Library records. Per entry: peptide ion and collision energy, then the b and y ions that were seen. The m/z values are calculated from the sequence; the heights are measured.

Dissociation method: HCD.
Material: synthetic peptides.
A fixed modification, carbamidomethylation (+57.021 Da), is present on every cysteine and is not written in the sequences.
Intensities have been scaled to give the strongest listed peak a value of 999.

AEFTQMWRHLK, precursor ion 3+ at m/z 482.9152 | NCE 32
147.113 260 y1
201.087 519 b2
260.197 160 y2
348.155 20 b3
370.222 20 y5^2
397.256 70 y3
435.742 60 y6^2
499.771 170 y7^2
550.295 509 y8^2
553.357 100 y4
623.829 999 y9^2
688.351 250 y10^2
739.436 230 y5
870.477 250 y6
998.535 140 y7
1099.583 70 y8

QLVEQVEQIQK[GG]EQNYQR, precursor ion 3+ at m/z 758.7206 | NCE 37
175.119 400 y1
242.150 390 b2
303.178 270 y2
341.218 190 b3
466.241 370 y3
470.261 130 b4
540.265 50 y7^2
580.284 689 y4
598.320 80 b5
697.388 40 b6
708.342 649 y5
826.430 50 b7
837.385 999 y6
1079.523 739 y7
1207.581 689 y8
1320.666 330 y9
1448.724 120 y10
1577.767 190 y11

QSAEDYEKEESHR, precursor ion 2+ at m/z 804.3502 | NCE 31
175.119 809 y1
216.098 333 b2
287.135 143 b3
312.178 190 y2
399.210 571 y3
416.178 143 b4
528.253 571 y4
531.205 143 b5
539.252 523 y8^2
596.765 571 y9^2
657.295 904 y5
661.286 285 y10^2
696.805 666 y11^2
740.321 761 y12^2
785.390 999 y6
914.433 809 y7
1077.496 951 y8
1192.523 951 y9
1321.566 428 y10
1392.603 476 y11
1479.635 95 y12

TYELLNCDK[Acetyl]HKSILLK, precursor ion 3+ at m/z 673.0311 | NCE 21
265.118 220 b2
394.161 110 b3
504.832 20 y8^2
507.245 60 b4
620.329 30 b5
642.361 40 y10^2
699.382 270 y11^2
755.924 360 y12^2
812.466 400 y13^2
876.987 999 y14^2
935.990 40 b15^2
958.519 40 y15^2

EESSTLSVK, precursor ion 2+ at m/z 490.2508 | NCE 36
147.113 749 y1
246.181 440 y2
259.092 110 b2
333.213 999 y3
446.297 410 y4
547.345 619 y5
634.377 370 y6
721.409 609 y7
850.452 50 y8

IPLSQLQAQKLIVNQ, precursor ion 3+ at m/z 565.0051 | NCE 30
147.076 999 y1
211.144 110 b2
261.119 310 y2
324.228 50 b3
360.188 40 y3
411.260 30 b4
521.306 50 y9^2
539.319 370 b5
554.330 170 b10^2
610.872 529 b11^2
652.403 200 b6
667.414 190 b12^2
773.969 150 b14^2
780.461 150 b7
790.462 60 y14^2
851.499 80 b8
979.557 160 b9
1107.652 60 b10

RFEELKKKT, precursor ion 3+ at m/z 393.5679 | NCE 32
120.066 310 y1
248.160 160 y2
252.679 30 y4^2
304.177 310 b2
309.221 110 y5^2
376.255 170 y3
433.219 629 b3
466.272 130 b7^2
504.350 180 y4
530.319 110 b8^2
562.262 999 b4
617.434 20 y5
675.346 220 b5
803.441 410 b6
931.536 150 b7

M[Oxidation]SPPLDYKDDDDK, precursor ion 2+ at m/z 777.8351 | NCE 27
147.113 30 y1
235.075 100 b2
262.140 80 y2
332.127 10 b3
377.167 30 y3
492.194 20 y4
607.221 30 y5
612.275 30 y10^2
657.291 20 b6
660.801 999 y11^2
704.317 30 y12^2
898.379 70 y7
1013.406 40 y8
1126.490 10 y9
1223.543 80 y10
1293.530 30 b11
1320.595 150 y11